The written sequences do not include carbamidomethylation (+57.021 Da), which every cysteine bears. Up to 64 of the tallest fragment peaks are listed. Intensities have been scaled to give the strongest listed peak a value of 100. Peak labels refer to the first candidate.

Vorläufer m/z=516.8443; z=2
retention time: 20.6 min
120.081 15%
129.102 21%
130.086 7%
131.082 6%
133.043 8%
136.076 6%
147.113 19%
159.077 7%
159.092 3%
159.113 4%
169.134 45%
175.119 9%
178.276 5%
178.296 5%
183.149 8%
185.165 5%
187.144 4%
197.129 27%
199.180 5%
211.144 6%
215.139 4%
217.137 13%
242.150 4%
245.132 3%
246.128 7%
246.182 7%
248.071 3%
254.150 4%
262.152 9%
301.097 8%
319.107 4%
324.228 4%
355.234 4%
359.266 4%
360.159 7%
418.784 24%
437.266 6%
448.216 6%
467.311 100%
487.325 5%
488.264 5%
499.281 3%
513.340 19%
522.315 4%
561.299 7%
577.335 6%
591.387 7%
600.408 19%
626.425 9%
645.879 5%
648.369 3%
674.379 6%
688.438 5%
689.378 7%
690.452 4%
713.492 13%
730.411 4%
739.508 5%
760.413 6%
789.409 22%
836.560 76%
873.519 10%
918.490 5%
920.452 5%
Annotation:
m/z 467.311: y9 2+
m/z 836.560: y8
m/z 169.134: a2
m/z 197.129: b2
m/z 418.784: y8 2+
m/z 129.102: y1-H2O
m/z 147.113: y1
m/z 513.340: y5
m/z 626.425: y6
m/z 183.149: internal PI-CO
m/z 246.182: y2
m/z 130.086: y1-NH3
m/z 591.387: internal PILPAV
m/z 211.144: internal PI
m/z 688.438: b7
m/z 739.508: y7
m/z 324.228: internal PIL
Peptide matches:
1) VPPILPAVVK (99%)
Mods: none
Chemical formula: C51H89N11O11
Backbone bonds with an ion: 8 of 9
Organism: Mus musculus
Neutral mass: 1031.674 Da
Order not shown by the fragments: P6-A7

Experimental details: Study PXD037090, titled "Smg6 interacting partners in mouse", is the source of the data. This sample is of Mus musculus origin. Sample details: material: chromatoid body from testis; genotype: control (Smg6 floxed, Ngn3-Cre negative); extract: DDX4 immunoprecipitation (chromatoid body isolation). The sample was digested using trypsin. The fragmentation method was HCD, and the measurements were made on LTQ Orbitrap Elite.